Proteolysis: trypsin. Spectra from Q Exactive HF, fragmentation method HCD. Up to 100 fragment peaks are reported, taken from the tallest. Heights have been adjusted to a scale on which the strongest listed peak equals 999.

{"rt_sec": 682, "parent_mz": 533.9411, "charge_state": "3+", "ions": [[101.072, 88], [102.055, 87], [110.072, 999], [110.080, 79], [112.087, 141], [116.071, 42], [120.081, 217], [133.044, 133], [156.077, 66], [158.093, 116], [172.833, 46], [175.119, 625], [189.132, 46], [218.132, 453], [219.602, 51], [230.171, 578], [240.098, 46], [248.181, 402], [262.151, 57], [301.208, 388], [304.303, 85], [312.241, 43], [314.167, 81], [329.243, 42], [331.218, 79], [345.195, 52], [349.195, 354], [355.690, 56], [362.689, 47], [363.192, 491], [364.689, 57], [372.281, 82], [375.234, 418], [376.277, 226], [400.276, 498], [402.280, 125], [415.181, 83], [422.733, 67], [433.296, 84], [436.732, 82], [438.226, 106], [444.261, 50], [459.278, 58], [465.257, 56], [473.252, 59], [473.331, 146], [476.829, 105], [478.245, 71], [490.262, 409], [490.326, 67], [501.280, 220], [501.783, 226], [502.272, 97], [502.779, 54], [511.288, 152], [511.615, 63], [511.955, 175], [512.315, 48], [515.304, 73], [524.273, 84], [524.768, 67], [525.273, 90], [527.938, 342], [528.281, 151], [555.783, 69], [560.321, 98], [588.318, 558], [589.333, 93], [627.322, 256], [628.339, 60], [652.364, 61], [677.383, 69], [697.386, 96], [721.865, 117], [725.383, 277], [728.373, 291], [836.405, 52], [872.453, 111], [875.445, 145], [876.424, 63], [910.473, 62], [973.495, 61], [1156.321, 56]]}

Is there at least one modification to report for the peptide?
Yes. The peptide carries the following: a TMT 6/10/11-plex tag on the N-terminus and deamidation on N8.

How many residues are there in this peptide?
A total of 11 residues.

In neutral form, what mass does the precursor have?
The value is 1598.801 Da, the product of (m/z − 1.00728) and 3.

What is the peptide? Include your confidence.
[TMT6plex]-TQEHFTHN[Deamidated]TVR (99%)

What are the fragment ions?
y1 = 175.12, y3 = 375.23, y4 = 490.26, y5 = 627.32, y5²⁺ = 314.17, y6 = 728.37, y6²⁺ = 364.69, y7 = 875.45, y7²⁺ = 438.23, b1 = 331.22, b2 = 459.28, b3 = 588.32, b4 = 725.38, b4²⁺ = 363.19, b5 = 872.45, b5²⁺ = 436.73, b6 = 973.50, b7²⁺ = 555.78, y1-NH3 = 158.09, b6-H2O²⁺ = 478.25, a3 = 560.32, a4 = 697.39, p-H2O³⁺ = 527.94, immonium Q = 101.07, immonium E = 102.06, immonium H = 110.07, immonium R-NH3 = 112.09, immonium F = 120.08, tag ion = 230.17

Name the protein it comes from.
Protein phosphatase 3 catalytic subunit alpha (Ppp3ca, P63329), residues 244 to 254.

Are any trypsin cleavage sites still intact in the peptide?
None present.